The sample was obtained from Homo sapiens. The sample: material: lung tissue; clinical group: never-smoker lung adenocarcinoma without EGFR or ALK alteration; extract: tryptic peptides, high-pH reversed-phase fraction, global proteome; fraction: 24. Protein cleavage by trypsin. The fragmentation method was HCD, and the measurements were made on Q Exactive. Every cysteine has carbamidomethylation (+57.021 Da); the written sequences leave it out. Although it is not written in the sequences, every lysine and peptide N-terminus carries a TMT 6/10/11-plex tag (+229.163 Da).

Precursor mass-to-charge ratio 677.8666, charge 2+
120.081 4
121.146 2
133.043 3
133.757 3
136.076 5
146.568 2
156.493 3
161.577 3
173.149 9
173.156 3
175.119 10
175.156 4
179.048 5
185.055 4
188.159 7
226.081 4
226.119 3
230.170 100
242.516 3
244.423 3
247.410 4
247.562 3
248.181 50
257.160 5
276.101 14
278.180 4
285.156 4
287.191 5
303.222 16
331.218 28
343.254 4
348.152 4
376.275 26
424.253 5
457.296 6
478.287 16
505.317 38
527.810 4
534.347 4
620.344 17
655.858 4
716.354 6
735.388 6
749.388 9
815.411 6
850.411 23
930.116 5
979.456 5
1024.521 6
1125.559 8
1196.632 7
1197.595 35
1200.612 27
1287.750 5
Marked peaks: {"imm. F": 120.081, "intact tag": 230.170, "a1": 303.222, "b1": 331.218, "y1": 376.275, "b2": 478.287, "y2": 505.317, "y3": 620.344, "b4": 735.388, "y4": 749.388, "b5": 850.411, "b6": 979.456, "y6": 1024.521}
Putative peptide: TFQEDEK
Match confidence: 99%
Modified residues: only the fixed ones
Elemental formula: C54[13C]8H97N11[15N]2O20
Mass error: +0.3 ppm
Intensity explained: 50%
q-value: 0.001
From protein: Centrosomal protein of 192 kDa (CEP192, Q8TEP8)
Location: 749-755
Organism: Homo sapiens
Precursor neutral mass: 1353.719 Da
Stretches of unproven order: none